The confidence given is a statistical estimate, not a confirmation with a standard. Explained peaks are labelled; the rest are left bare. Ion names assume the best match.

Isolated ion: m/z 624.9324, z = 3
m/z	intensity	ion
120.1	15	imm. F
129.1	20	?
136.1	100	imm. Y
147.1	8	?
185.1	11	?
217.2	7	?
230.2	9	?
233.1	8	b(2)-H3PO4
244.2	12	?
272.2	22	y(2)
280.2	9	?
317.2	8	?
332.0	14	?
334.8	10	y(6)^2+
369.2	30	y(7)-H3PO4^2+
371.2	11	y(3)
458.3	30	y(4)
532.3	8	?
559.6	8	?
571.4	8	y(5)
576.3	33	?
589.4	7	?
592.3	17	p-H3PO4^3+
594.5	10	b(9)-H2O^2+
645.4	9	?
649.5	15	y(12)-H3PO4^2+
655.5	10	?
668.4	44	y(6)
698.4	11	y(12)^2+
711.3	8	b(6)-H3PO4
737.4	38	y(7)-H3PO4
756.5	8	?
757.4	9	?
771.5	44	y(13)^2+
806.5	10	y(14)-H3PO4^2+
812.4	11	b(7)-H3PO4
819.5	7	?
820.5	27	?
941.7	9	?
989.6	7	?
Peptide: YS(ph)FSEDTKS(ph)PLSVPR
Chance of being right: 0.95
Chemical formula: C76H119N19O32P2
Mass error: +0.5 ppm
Share of listed intensity explained: 65%
Backbone bonds with an ion: 7 of 14
From protein: Sorbin and SH3 domain-containing protein 1 (SORBS1, Q9BX66)
Residues: 464-478
Protein's organism: Homo sapiens

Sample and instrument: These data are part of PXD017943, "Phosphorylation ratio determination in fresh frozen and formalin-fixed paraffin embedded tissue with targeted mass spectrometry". The sample was sourced from Homo sapiens. The sample: material: fresh frozen brain tissue; clinical group: glioblastoma multiforme. MS instrument: Orbitrap Fusion Lumos. Fragments were measured at unit resolution, so match them within 0.5 m/z.